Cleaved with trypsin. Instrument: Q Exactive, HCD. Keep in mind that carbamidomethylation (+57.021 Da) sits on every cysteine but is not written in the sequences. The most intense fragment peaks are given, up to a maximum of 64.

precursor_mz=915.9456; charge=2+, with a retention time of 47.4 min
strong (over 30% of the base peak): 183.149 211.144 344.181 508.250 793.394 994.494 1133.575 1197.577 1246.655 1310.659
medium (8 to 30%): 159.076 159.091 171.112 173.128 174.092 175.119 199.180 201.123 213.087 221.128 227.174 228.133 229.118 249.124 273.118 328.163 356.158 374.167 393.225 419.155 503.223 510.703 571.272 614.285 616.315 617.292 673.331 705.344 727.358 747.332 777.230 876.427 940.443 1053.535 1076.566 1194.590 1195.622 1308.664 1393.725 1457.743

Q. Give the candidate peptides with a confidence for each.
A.
- TGNTFLGSLM(ox)WVDFAR (99%)

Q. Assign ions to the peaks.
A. y1 (175.119); y3 (393.225); y4 (508.250); y6 (793.394); y7 (940.443); y8 (1053.535); y10 (1197.577); y11 (1310.659); y12 (1457.743); b2 (159.076); b3 (273.118); b4 (374.167); y10-CH4SO (1133.575); y11-CH4SO (1246.655); y12-CH4SO (1393.725); b4-H2O (356.158); b5-H2O (503.223); b6-H2O (616.315); b6-NH3 (617.292); b7-H2O (673.331); immonium W (159.091)

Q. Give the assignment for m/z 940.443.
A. m/z 940.443, ion y7, the last 7 residues (MWVDFAR), charge 1+.

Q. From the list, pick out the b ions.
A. b2, b3 and b4.

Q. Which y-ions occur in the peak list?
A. y1, y3, y4, y6, y7, y8, y10, y11 and y12.